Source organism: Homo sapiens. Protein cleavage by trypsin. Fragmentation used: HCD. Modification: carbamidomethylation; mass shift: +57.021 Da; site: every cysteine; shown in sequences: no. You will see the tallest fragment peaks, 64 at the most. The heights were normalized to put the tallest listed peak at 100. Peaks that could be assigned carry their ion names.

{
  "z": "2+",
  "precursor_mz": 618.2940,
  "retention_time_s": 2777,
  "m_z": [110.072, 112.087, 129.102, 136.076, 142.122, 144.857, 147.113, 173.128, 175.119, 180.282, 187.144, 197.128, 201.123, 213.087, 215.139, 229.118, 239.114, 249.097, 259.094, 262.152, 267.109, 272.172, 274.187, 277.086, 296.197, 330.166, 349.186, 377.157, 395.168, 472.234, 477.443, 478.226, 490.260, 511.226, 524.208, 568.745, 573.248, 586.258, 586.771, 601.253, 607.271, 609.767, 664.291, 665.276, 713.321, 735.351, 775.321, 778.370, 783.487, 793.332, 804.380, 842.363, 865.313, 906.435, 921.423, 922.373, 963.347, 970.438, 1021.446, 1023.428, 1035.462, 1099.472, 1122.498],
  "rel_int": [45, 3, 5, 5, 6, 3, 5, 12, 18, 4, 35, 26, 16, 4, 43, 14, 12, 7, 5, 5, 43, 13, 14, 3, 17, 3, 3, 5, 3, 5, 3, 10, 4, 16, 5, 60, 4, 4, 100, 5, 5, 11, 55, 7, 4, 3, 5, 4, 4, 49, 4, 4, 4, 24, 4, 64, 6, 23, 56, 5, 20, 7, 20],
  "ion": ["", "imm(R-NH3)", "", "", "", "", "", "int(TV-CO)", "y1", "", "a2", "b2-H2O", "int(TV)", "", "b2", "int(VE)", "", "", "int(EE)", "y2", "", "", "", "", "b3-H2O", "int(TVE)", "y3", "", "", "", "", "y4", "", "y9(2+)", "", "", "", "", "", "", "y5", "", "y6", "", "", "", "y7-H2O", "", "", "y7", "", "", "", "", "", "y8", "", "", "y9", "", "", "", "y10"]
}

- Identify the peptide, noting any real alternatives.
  {"ITVEEGEESSR": "99%"}

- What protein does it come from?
  E3 ubiquitin-protein ligase RNF6 (RNF6, Q9Y252), residues 376 to 386.